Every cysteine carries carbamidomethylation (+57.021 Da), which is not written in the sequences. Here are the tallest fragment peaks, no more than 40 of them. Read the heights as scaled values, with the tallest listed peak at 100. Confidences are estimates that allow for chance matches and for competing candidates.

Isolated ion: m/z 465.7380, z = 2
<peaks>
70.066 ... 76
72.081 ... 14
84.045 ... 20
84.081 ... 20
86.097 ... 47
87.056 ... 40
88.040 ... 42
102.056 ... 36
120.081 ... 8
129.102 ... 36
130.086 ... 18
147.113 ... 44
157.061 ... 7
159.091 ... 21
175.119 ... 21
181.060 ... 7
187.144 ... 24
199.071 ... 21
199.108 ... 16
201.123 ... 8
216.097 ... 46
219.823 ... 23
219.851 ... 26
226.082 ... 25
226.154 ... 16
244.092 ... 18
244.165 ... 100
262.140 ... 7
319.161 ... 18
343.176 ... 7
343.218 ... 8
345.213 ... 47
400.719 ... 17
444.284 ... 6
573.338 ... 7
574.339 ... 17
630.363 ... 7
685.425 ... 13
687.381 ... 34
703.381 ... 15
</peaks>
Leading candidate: NEGWVTPK
Posterior probability: 99%
PTMs: none; Chemical formula: C42H63N11O13; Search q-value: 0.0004; Stretches of unproven order: N1-E2
Fragment matches: P immonium (70.066) | V immonium (72.081) | E-18 immonium (84.045) | K-17 immonium (84.081) | a1 (87.056) | E immonium (102.056) | y1-18 (129.102) | y1-17 (130.086) | y1 (147.113) | W immonium (159.091) | internal TP (199.108) | internal VT (201.123) | a2 (216.097) | b2-18 (226.082) | y2-18 (226.154) | b2 (244.092) | y2 (244.165) | internal GWV (343.176) | y3 (345.213) | y4 (444.284) | y5 (630.363) | y6 (687.381)

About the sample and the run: Source organism: Drosophila melanogaster. Recorded for this sample: material: flight muscle. Enzymatic digestion was performed using trypsin. MS instrument: Q Exactive HF | fragmentation: HCD.